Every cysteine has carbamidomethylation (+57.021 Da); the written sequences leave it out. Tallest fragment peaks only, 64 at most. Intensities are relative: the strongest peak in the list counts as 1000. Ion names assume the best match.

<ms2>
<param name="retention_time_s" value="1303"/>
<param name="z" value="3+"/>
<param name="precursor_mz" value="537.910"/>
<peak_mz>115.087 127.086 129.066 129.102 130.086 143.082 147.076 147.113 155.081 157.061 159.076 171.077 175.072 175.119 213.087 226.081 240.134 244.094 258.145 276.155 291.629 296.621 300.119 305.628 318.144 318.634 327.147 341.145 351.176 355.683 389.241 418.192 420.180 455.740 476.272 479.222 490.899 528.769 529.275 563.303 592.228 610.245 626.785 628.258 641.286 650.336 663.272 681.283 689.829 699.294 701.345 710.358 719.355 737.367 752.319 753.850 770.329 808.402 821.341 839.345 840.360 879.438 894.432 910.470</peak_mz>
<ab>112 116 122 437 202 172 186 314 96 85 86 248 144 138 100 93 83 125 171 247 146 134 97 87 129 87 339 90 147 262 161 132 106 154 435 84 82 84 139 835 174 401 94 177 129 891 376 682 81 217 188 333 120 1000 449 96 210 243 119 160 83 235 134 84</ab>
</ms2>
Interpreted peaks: 147.113 [y1], 276.155 [y2], 389.241 [y3], 476.272 [y4], 563.303 [y5], 650.336 [y6], 737.367 [y7], 808.402 [y8], 879.438 [y9], 129.102 [y1-H2O], 130.086 [y1-NH3], 258.145 [y2-H2O], 719.355 [y7-H2O]
Proposed peptide: (carb)-EQEMATAASSSSLEK (near certain, 99%)
PTMs: carbamylation on the N-terminus | Calculated mass: 1610.7094 Da | Explained intensity: 39%

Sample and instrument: Origin (species): Homo sapiens. Recorded for this sample: material: lung tissue; clinical group: adjacent non-malignant lung tissue; method: nanoLC-MS/MS, Q Exactive Plus, data-dependent, label-free. These are HCD spectra.